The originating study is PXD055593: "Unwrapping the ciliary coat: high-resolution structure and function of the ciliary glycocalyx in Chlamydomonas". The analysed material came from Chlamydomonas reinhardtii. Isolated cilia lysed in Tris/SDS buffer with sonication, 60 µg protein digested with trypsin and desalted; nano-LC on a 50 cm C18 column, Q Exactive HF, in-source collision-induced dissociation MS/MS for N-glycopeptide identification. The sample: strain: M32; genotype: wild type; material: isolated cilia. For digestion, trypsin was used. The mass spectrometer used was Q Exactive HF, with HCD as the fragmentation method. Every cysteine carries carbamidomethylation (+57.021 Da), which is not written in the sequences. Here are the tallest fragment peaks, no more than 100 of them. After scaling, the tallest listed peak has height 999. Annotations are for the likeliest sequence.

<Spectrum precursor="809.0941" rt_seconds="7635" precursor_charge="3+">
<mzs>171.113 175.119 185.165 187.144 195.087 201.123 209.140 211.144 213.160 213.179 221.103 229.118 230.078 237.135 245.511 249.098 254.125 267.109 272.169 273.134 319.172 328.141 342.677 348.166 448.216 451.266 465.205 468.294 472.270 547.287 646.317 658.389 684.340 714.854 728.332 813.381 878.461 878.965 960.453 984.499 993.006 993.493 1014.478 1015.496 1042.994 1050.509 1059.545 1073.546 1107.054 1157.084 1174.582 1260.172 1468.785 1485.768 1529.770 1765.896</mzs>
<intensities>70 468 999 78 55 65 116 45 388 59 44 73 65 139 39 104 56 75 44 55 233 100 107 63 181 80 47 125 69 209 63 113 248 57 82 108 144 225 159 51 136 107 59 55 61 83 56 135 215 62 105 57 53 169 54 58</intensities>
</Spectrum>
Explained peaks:
175.119,y1 +R
319.172,y3 +GS
448.216,y4 +E
547.287,y5 +V
684.340,y6 +H
342.677,y6^2
813.381,y7 +E
960.453,y8 +F
1073.546,y9 +L
1174.582,y10 +T
1485.768,y13 +PTL
878.461,y15^2 +NR
993.006,y17^2 +ND
1050.509,y18^2 +D
1107.054,y19^2 +I
213.160,b2 +IV
185.165,a2
201.123,internal ID-28
209.140,internal HV-28
229.118,internal ID
230.078,internal DN
237.135,internal HV
249.098,internal EH-18
267.109,internal EH
468.294,internal RPTL
878.965,y15^2 M+1
Best match: IVIDNDNRPTLTLFEHVEGSR
Assignment confidence: very strong
Modified residues: none
Elemental formula: C105H169N31O35
Matched intensity: 73%
Bond coverage: 14 of 20
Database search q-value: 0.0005
Protein match: Flagellar associated protein (CHLRE_12g536600v5, A0A2K3D574)
Protein positions: 1934-1954
Species: Chlamydomonas reinhardtii
Measured neutral mass: 2424.260 Da